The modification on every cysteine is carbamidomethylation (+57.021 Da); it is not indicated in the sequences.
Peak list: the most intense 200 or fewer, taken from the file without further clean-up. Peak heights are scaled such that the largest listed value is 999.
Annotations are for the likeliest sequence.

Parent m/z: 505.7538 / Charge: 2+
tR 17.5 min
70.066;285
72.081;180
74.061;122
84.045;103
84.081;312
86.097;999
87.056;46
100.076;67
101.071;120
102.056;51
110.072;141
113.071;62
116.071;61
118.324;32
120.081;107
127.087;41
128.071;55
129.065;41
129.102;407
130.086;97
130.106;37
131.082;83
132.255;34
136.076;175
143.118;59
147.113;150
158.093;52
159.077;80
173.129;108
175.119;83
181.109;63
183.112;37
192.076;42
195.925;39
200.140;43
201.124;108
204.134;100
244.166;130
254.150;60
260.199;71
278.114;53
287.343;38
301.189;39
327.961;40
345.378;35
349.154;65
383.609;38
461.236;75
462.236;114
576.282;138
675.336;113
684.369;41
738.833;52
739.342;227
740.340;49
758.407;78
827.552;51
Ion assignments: 70.07: imm(P) | 84.08: imm(K-NH3) | 86.10: imm(L/I) | 87.06: imm(N) | 129.10: y1-H2O | 130.09: y1-NH3 | 130.11: y1-H2O M+1 | 131.08: a2 | 136.08: imm(Y) | 147.11: y1 | 159.08: b2 | 173.13: int. SI-CO | 183.11: int. SI-H2O | 201.12: int. SI | 244.17: y2 | 254.15: b3-H2O | 278.11: int. YN | 349.15: int. YNA | 462.24: y4 | 576.28: y5 | 739.34: y6 | 740.34: y6 M+1
Likeliest peptide: ASIYNAM(ox)PK
ID confidence: almost certain, 99%
Modifications: oxidation on M7
Theoretical neutral mass: 1009.4903 Da
Precursor error: +2.7 ppm
Share of listed intensity explained: 61%
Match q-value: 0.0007
Protein match: Phosphoserine aminotransferase (serC, B0MCE5)
Protein's organism: Anaerostipes caccae
Precursor neutral mass: 1009.493 Da
Residues whose order the peaks leave open: A1-S2, A6-M7

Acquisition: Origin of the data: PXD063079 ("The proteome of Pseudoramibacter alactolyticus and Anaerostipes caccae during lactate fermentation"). The study covers Anaerostipes caccae and Pseudoramibacter alactolyticus. Sample conditions: material: cells; time: mid-exponential phase. Peptides were generated by digestion with trypsin. The measurements used Q Exactive as the mass spectrometer and HCD for fragmentation.